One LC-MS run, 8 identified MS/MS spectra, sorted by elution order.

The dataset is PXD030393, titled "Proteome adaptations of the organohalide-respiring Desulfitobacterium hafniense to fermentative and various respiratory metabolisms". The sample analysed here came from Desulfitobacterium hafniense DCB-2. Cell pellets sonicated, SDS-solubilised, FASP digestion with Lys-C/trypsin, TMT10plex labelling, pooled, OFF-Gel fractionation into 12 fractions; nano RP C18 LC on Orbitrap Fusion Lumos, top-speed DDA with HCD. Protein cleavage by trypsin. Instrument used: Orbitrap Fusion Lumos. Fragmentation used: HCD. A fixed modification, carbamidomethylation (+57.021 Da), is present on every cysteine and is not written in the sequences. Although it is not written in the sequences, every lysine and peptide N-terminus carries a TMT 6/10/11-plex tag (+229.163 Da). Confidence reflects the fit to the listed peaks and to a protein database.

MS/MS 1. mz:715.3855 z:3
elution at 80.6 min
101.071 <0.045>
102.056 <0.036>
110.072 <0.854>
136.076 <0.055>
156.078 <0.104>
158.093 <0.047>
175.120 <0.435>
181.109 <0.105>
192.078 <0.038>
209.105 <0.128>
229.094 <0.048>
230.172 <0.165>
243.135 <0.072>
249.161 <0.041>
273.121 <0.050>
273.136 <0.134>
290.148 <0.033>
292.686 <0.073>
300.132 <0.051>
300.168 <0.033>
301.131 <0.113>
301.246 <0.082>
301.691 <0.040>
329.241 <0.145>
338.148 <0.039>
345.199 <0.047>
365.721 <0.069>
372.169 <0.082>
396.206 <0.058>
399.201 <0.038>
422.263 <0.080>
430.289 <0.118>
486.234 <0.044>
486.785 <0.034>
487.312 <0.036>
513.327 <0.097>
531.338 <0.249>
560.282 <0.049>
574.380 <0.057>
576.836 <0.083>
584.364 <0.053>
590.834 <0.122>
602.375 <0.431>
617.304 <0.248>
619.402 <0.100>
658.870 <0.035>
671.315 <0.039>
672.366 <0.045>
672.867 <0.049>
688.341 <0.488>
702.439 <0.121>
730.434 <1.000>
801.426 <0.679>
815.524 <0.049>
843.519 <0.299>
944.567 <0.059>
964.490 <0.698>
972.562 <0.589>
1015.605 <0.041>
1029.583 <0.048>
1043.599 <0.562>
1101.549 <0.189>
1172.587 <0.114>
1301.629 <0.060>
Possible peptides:
1) VTTAQLEAHYLAGGNVDR	99%
Fragment assignments: immonium Q 101.07, immonium E 102.06, immonium H 110.07, immonium Y 136.08, y(1)-17 158.09, y(1) 175.12, int. AH-28 181.11, int. AH 209.11, int. GGN 229.09, whole tag 230.17, int. LE 243.14, y(2)-17 273.12, int. HY-28 273.14, y(2) 290.15, int. AGGN 300.13, int. HY 301.13, a(1) 301.25, b(1) 329.24, int. EAH 338.15, int. AHY 372.17, b(2) 430.29, y(4)-17 486.23, b(3)-18 513.33, b(3) 531.34, y(5) 560.28, a(4) 574.38, b(4)-18 584.36, b(9)^2 590.83, b(4) 602.38, y(6) 617.30, y(7)-17 671.32, b(10)^2 672.37, b(10)^2 iso1 672.87, y(7) 688.34, a(5) 702.44, b(5) 730.43, y(8) 801.43, a(6) 815.52, b(6) 843.52, a(7) 944.57, y(9) 964.49, b(7) 972.56, a(8) 1015.61, b(8) 1043.60, y(10) 1101.55, y(11) 1172.59, y(12) 1301.63

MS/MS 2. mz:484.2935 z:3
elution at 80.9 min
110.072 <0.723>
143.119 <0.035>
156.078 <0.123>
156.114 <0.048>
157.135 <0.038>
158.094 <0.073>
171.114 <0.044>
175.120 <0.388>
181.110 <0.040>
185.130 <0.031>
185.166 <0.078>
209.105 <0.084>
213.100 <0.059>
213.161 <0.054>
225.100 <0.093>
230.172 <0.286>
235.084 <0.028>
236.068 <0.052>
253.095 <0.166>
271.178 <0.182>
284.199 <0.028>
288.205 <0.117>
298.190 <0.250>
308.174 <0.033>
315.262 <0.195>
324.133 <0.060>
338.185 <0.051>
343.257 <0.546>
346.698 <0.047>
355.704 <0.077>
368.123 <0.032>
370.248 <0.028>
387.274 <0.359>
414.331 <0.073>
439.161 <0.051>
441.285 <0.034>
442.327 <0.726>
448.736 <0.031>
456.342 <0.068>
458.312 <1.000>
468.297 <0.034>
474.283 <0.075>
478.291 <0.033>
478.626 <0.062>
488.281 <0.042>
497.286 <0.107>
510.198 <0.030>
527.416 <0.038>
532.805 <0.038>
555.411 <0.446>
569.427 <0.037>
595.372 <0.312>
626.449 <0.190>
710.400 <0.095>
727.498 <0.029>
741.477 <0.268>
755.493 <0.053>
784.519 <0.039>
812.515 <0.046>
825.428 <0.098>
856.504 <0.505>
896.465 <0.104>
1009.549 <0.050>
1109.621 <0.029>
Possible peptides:
1) IVLADDHAVLR	99%
Fragment assignments: immonium H 110.07, int. AV-28 143.12, int. LA-28 157.14, y(1)-17 158.09, int. AV 171.11, y(1) 175.12, int. HA-28 181.11, int. LA 185.13, int. VL-28 185.17, int. HA 209.11, int. VL 213.16, int. DH-28 225.10, whole tag 230.17, int. DH 253.10, y(2)-17 271.18, int. VLA 284.20, y(2) 288.21, y(5)^2 298.19, int. HAV 308.17, a(1) 315.26, int. DHA 324.13, b(1) 343.26, y(6)-18^2 346.70, y(6)^2 355.70, int. DDH 368.12, y(3)-17 370.25, y(3) 387.27, a(2) 414.33, int. ADDH 439.16, y(4)-17 441.29, b(2) 442.33, y(8)^2 448.74, y(4) 458.31, parent-18^3 478.29, b(7)-18^2 488.28, b(7)^2 497.29, a(3) 527.42, b(8)^2 532.81, b(3) 555.41, y(5) 595.37, b(4) 626.45, y(6) 710.40, b(5) 741.48, y(7) 825.43, b(6) 856.50, y(8) 896.47, y(9) 1009.55

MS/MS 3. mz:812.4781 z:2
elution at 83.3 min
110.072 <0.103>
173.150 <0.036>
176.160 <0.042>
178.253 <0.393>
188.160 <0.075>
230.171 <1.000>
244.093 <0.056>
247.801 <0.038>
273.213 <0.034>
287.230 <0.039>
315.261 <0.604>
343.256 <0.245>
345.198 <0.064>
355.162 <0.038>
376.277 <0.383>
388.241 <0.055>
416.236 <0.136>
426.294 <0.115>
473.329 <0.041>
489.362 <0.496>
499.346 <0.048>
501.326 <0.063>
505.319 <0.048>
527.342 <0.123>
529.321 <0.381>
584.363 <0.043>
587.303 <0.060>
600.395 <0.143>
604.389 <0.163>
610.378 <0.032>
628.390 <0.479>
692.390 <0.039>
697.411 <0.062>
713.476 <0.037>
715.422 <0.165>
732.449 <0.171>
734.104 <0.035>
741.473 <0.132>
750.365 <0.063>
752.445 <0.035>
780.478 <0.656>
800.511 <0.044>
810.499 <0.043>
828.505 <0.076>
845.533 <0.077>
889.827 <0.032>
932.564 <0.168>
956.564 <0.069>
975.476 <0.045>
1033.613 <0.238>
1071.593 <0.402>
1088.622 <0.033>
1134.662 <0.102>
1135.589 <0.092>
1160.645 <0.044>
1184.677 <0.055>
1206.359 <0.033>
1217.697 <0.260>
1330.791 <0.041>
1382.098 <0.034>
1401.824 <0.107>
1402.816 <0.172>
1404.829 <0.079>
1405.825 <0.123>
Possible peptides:
1) IM[Oxidation]TTSIQDIK	99%
Fragment assignments: whole tag 230.17, a(1) 315.26, b(1) 343.26, y(1) 376.28, b(2)-64 426.29, y(2) 489.36, b(3)-64 527.34, y(3) 604.39, b(4)-64 628.39, b(4) 692.39, y(4)-17 715.42, y(4) 732.45, parent-64^2 780.48, y(5)-17 828.51, y(5) 845.53, y(6) 932.56, b(7)-64 956.56, y(7) 1033.61, b(8)-64 1071.59, y(8) 1134.66, b(8) 1135.59, b(9)-64 1184.68, y(9)-64 1217.70

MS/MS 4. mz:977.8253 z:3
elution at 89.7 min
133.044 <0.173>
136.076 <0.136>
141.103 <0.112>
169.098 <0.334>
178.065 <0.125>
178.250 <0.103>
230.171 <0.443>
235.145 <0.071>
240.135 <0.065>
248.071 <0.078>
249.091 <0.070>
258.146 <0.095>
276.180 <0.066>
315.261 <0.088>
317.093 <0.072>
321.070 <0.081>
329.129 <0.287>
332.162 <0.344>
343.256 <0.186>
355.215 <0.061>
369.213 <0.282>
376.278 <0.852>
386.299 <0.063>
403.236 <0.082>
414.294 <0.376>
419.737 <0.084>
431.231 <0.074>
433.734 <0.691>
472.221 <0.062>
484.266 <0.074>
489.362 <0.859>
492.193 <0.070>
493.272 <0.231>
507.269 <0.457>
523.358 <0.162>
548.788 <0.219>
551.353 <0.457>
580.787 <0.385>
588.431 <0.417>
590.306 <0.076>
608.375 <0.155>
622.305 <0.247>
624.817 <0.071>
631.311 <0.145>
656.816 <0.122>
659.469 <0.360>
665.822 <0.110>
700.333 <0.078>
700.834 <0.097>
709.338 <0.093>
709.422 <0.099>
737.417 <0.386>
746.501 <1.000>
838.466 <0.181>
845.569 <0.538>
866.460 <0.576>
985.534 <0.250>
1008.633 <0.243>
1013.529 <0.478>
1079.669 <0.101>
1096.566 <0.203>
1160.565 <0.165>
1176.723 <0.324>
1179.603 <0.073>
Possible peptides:
1) LAHGEEFM[Oxidation]TSSCCPAYVSAVIK	99%
Fragment assignments: immonium C(cam) 133.04, immonium Y 136.08, int. PA-28 141.10, int. PA 169.10, whole tag 230.17, int. VSA-18 240.14, int. SC 248.07, int. M[Oxidation]T 249.09, int. VSA 258.15, b(3)^2 276.18, a(1) 315.26, int. CC 321.07, int. CPA 329.13, int. PAY 332.16, b(1) 343.26, b(5)^2 369.21, y(1) 376.28, a(2) 386.30, b(2) 414.29, int. PAYV 431.23, b(6)^2 433.73, y(2) 489.36, int. CPAY 492.19, b(7)^2 507.27, a(3) 523.36, b(3) 551.35, b(8)^2 580.79, y(3) 588.43, b(4) 608.38, b(9)-18^2 622.31, b(9)^2 631.31, y(4) 659.47, b(10)-18^2 665.82, b(11)-18^2 709.34, a(5) 709.42, b(5) 737.42, y(5) 746.50, a(6) 838.47, y(6) 845.57, b(6) 866.46, a(7) 985.53, y(7) 1008.63, b(7) 1013.53, y(8) 1079.67, b(8)-64 1096.57, b(8) 1160.57, y(9) 1176.72

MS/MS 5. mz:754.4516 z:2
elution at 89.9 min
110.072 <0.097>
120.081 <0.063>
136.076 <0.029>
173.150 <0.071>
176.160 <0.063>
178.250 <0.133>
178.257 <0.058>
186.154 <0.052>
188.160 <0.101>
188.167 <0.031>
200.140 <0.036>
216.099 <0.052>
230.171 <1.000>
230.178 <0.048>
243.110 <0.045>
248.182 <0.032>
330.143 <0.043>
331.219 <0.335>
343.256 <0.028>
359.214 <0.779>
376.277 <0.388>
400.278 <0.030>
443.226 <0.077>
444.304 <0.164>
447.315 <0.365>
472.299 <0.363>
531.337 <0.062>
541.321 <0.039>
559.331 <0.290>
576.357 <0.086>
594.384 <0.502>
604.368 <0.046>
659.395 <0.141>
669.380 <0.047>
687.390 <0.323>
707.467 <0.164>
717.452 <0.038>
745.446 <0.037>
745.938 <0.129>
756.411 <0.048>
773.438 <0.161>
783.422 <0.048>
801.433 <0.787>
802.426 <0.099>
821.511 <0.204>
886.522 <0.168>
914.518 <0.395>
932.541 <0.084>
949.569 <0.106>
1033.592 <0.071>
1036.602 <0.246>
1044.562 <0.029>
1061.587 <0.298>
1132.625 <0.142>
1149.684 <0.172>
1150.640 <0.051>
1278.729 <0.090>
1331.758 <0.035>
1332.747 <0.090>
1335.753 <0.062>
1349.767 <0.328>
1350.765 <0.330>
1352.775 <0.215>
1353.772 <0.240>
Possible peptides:
1) ELSQNIFAK	99%
Fragment assignments: immonium F 120.08, int. SQ 216.10, whole tag 230.17, int. QN 243.11, int. SQN 330.14, a(1) 331.22, b(1) 359.21, y(1) 376.28, int. LSQN 443.23, a(2) 444.30, y(2) 447.32, b(2) 472.30, a(3) 531.34, b(3)-18 541.32, b(3) 559.33, y(3) 594.38, a(4) 659.40, b(4)-18 669.38, b(4) 687.39, y(4) 707.47, parent-18^2 745.45, parent-17^2 745.94, a(5) 773.44, b(5)-18 783.42, b(5) 801.43, y(5) 821.51, a(6) 886.52, b(6) 914.52, y(6)-17 932.54, y(6) 949.57, a(7) 1033.59, y(7) 1036.60, b(7)-17 1044.56, b(7) 1061.59, b(8) 1132.63, y(8) 1149.68

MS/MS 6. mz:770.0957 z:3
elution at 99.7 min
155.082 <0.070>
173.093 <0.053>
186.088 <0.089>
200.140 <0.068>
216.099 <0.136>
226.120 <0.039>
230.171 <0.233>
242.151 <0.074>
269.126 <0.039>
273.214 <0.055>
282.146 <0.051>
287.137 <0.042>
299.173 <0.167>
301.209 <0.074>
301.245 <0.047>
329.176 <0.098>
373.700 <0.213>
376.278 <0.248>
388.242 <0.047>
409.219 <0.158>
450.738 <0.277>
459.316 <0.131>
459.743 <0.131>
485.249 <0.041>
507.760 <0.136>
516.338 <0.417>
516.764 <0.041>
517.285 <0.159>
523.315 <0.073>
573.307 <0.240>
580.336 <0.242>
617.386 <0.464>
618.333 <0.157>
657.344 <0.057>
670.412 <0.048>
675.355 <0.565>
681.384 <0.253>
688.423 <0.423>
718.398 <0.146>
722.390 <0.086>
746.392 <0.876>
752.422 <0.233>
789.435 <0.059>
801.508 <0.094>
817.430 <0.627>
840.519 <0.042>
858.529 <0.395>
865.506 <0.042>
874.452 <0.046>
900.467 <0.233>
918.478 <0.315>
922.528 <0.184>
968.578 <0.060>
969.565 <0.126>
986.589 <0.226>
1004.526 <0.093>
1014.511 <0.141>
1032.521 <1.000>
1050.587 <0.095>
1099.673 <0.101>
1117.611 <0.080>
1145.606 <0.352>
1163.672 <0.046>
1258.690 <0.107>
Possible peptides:
1) ASETGAATNIIQGLATGM[Oxidation]K	99%
Fragment assignments: int. AT-18 155.08, int. AT 173.09, int. QG 186.09, int. TN 216.10, whole tag 230.17, int. IQ 242.15, int. ATN-18 269.13, a(1) 273.21, int. ATN 287.14, int. IQG 299.17, b(1) 301.21, y(1) 376.28, b(2) 388.24, y(2)-64 459.32, y(3)-64 516.34, b(3) 517.29, y(2) 523.32, y(3) 580.34, y(4)-64 617.39, b(4) 618.33, b(5)-18 657.34, b(5) 675.36, y(4) 681.38, y(5)-64 688.42, a(6) 718.40, b(6) 746.39, y(5) 752.42, a(7) 789.44, y(6)-64 801.51, b(7) 817.43, y(7)-64 858.53, y(6) 865.51, b(8)-18 900.47, b(8) 918.48, y(7) 922.53, y(8)-64 986.59, a(9) 1004.53, b(9)-18 1014.51, b(9) 1032.52, y(8) 1050.59, y(9)-64 1099.67, a(10) 1117.61, b(10) 1145.61, y(9) 1163.67, b(11) 1258.69

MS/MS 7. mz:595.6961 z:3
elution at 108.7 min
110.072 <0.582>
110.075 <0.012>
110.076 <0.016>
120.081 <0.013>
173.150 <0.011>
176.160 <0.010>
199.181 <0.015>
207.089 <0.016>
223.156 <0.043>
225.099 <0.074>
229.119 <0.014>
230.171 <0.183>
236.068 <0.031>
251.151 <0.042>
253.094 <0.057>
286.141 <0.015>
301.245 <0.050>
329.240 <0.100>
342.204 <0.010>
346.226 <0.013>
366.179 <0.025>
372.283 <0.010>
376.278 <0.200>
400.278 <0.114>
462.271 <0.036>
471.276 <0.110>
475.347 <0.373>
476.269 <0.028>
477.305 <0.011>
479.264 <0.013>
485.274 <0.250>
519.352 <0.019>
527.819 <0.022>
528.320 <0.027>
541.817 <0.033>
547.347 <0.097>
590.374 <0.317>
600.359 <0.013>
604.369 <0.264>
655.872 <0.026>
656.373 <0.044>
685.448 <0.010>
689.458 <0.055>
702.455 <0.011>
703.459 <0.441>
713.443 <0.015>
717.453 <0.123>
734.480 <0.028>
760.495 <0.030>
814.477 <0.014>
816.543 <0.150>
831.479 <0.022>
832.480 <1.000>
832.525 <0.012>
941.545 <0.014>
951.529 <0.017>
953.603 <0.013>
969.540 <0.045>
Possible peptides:
1) VAFGIDHLLDVK	99%
Fragment assignments: immonium H 110.07, immonium F 120.08, int. HL-28 223.16, int. DH-28 225.10, int. ID 229.12, whole tag 230.17, int. HL 251.15, int. DH 253.09, int. GID 286.14, a(1) 301.25, b(1) 329.24, int. LLD 342.20, int. IDH 366.18, a(2) 372.28, y(1) 376.28, b(2) 400.28, y(2) 475.35, b(7)-18^2 476.27, y(6)^2 477.31, int. IDHL 479.26, b(7)^2 485.27, a(3) 519.35, b(8)^2 541.82, b(3) 547.35, y(3) 590.37, b(4) 604.37, b(10)^2 655.87, y(4)-18 685.45, a(5) 689.46, y(4) 703.46, b(5) 717.45, b(6)-18 814.48, y(5) 816.54, b(6) 832.48, a(7) 941.55, b(7)-18 951.53, y(6) 953.60, b(7) 969.54

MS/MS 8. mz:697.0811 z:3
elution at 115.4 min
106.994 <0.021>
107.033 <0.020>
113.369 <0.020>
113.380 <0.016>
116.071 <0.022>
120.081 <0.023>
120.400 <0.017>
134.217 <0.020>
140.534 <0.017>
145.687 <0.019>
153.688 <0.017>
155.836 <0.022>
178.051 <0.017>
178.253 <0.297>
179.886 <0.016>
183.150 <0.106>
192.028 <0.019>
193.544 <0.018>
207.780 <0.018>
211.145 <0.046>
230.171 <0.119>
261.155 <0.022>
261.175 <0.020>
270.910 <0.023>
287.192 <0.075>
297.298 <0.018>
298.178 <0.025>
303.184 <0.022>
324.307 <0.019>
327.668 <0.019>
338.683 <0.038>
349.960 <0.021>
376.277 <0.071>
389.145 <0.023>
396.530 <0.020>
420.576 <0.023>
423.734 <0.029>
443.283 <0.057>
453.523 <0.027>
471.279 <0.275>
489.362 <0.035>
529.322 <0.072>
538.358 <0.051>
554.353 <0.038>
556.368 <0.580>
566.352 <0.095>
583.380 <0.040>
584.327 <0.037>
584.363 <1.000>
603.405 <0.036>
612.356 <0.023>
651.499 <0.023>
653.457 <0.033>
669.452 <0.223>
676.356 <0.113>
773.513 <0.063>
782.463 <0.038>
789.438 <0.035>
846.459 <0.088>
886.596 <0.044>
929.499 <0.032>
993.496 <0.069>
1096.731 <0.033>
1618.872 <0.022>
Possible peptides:
1) DALM[Oxidation]LGM[Oxidation]PILGINIK	90%
Fragment assignments: whole tag 230.17, y(1) 376.28, y(2) 489.36, b(3) 529.32, y(3) 603.41, b(4)-64 612.36, b(4) 676.36, y(5) 773.51, b(6)-64 782.46, b(5) 789.44, b(6) 846.46, y(6) 886.60, b(7)-64 929.50, b(7) 993.50, y(8) 1096.73